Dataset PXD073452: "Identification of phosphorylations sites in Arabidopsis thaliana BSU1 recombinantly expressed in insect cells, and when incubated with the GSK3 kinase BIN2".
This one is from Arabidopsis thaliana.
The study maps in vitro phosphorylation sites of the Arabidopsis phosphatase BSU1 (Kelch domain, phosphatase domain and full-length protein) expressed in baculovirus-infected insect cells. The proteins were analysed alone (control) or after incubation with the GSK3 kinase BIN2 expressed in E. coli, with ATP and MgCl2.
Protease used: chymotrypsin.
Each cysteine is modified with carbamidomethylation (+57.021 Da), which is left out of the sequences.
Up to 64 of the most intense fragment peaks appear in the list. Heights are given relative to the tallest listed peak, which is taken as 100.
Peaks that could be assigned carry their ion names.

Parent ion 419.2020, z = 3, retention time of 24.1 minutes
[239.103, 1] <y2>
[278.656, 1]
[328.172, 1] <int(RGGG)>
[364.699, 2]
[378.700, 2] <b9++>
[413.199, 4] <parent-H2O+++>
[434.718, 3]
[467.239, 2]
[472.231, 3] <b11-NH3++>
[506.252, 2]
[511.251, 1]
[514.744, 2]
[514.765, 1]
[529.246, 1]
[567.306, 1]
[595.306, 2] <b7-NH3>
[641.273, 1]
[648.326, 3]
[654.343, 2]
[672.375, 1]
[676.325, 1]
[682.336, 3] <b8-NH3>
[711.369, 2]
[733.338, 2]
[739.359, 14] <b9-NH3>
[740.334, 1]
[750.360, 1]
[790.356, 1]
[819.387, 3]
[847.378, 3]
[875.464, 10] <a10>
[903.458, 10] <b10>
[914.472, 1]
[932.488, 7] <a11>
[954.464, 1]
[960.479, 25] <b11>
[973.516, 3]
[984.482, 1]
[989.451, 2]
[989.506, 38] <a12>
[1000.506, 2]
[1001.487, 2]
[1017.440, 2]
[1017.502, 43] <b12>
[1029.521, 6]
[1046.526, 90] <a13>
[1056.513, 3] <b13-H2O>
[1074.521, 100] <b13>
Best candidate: ARGGGRGSGFGGGY
Probability correct: 85%
Molecular formula: C52H78N20O17
Calculated monoisotopic mass: 1254.5854 Da
Mass error: -1.0 ppm
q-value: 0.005
Protein match: Keratin, type II cytoskeletal 1 (KRT1, P04264)
Termini: one end was not made by the enzyme
Order not fixed by the main ion series: A1-G9